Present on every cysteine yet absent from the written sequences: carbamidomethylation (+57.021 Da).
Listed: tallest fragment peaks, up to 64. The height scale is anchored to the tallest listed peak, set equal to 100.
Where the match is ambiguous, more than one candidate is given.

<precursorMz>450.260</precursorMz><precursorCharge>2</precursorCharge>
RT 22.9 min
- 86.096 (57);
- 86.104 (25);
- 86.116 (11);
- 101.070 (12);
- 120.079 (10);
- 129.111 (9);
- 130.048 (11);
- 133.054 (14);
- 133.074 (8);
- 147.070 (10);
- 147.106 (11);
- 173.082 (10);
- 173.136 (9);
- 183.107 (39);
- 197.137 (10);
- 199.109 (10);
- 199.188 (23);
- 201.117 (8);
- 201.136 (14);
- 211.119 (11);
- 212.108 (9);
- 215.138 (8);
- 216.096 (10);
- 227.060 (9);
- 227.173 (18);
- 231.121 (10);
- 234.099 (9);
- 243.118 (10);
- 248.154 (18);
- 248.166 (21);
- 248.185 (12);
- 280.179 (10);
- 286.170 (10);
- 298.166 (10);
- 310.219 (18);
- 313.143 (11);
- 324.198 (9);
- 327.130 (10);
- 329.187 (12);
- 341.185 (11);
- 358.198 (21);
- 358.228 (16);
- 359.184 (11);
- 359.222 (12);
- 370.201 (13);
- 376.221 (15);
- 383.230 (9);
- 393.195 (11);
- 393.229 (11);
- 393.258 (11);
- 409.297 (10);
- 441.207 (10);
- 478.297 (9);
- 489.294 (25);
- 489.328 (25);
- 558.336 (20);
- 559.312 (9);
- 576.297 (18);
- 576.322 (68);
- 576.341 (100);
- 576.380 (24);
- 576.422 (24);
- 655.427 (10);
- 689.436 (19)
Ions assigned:
| m/z | ion |
|---|---|
| 248.166 | y2 |
| 376.221 | y3 |
| 489.294 | y4 |
| 576.341 | y5 |
| 689.436 | y6 |
| 211.119 | b2 |
| 324.198 | b3 |
| 358.198 | y3-H2O |
| 359.184 | y3-NH3 |
| 558.336 | y5-H2O |
| 559.312 | y5-NH3 |
| 393.229 | b4-H2O |
| 183.107 | a2 |
| 329.187 | int(SLQ) |
| 86.096 | imm(L/I) |
| 101.070 | imm(Q) |
Suggested sequence: (-17.03)-QVISLQTK (confidence 99%)
PTMs: cyclisation to pyroglutamate on the N-terminus | Calculated mass: 898.5124 Da | Cleavages seen: 5 of 7 | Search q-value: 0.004 | Precursor neutral mass: 898.505 Da

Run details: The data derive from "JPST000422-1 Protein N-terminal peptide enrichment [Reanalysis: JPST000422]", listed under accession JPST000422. HEK293T lysate in PTS buffer, TrypN digestion, SDB StageTip desalting; SCX HPLC (BioIEX) KCl gradient at pH 2.6, 1-min fractions; C18 nanoLC-MS/MS on Orbitrap Fusion Lumos, HCD top10. Cleavage enzyme: trypsin. Instrument | Orbitrap Fusion Lumos.